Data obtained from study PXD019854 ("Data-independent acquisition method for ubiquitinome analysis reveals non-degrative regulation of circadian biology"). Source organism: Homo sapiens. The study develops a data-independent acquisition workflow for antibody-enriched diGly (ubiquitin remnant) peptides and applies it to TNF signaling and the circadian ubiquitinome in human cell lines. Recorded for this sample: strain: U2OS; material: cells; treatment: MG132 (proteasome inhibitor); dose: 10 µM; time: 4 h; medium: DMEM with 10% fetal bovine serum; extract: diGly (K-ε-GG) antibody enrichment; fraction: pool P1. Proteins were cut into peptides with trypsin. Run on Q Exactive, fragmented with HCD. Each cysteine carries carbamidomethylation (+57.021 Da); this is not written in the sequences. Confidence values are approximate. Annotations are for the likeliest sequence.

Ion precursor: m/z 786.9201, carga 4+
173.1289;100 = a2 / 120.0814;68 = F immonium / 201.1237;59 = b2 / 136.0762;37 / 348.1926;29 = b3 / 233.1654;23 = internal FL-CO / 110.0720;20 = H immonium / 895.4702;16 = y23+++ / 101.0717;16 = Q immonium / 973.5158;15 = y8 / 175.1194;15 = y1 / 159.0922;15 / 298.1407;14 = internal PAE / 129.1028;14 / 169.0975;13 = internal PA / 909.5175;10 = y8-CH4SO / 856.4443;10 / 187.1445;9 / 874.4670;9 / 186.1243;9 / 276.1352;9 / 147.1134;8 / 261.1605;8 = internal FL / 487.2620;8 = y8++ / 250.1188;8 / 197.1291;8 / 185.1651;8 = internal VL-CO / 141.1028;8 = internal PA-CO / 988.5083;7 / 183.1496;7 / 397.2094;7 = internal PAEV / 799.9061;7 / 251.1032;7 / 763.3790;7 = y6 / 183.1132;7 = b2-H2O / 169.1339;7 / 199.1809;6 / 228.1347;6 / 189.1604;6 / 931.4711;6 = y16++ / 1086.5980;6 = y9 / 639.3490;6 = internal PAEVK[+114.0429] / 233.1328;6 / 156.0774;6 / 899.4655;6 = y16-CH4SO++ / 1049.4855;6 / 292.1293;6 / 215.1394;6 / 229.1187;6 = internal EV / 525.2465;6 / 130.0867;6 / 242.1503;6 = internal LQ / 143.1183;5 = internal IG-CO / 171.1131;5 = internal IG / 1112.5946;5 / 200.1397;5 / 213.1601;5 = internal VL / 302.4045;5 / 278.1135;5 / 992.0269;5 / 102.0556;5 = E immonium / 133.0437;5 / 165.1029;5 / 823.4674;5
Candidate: TVFLPAEVK[+114.0429]AIGTEHDHVLPLQELAM[+15.9949]R (probable, 90%)
Mods: a diglycine remnant of ubiquitin on K9 and oxidation on M26 | Theoretical neutral mass: 3143.6438 Da | Intensity explained: 65% | Cleavages seen: 8 of 26 | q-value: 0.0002 | Source protein: Leucine-rich repeat-containing protein 28 (LRRC28, Q86X40) | Protein positions: 253-279 | Species: Homo sapiens | Stretches of unproven order: T1-V2, P5-I11, G12-V18, P20-L21, Q22-M26